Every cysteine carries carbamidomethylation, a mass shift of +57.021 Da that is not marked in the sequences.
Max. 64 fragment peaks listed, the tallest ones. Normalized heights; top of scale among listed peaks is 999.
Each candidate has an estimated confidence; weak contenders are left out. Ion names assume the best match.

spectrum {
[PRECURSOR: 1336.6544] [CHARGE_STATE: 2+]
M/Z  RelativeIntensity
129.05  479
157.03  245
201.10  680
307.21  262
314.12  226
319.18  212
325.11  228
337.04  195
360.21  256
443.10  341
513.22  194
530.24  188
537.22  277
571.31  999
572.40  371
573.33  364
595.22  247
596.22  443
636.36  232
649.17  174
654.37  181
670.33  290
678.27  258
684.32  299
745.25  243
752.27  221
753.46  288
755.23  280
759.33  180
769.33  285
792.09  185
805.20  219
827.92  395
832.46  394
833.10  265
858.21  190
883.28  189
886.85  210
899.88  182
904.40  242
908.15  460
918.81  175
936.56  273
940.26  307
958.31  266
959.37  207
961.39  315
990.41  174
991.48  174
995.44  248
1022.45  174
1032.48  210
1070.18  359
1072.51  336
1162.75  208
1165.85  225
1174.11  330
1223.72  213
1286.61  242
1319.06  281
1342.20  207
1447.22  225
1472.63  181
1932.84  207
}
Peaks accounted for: 571.31 (y5), 684.32 (y6 +L), 755.23 (y7 +A), 1286.61 (y12), 833.10 (y16²⁺), 883.28 (y17²⁺ +T), 201.10 (b2 +SI), 314.12 (b3 +L), 443.10 (b4 +E), 157.03 (y1-H2O), 670.33 (y13-H2O²⁺), 595.22 (b6-H2O), 990.41 (b9-H2O), 572.40 (y5 iso1)
Call: SILEIGM[Oxidation]FTGYSALAM[Oxidation]AEALPQNGR (good)
Elemental formula: C116H186N30O38S2
Monoisotopic mass: 2671.2986 Da
Mass error: -1.6 ppm
Share of listed intensity explained: 28%
Bond coverage: 9 of 24
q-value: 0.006
Precursor neutral mass: 2671.294 Da

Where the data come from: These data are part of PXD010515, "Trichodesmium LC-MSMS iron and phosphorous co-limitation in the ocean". organism=Trichodesmium erythraeum IMS101. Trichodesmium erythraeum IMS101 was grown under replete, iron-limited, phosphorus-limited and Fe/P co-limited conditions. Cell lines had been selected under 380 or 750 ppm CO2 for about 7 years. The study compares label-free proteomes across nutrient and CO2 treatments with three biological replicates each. The protein sample was treated with trypsin for digestion. The instrument used was Orbitrap Fusion. Fragment m/z values are accurate only to about 0.5.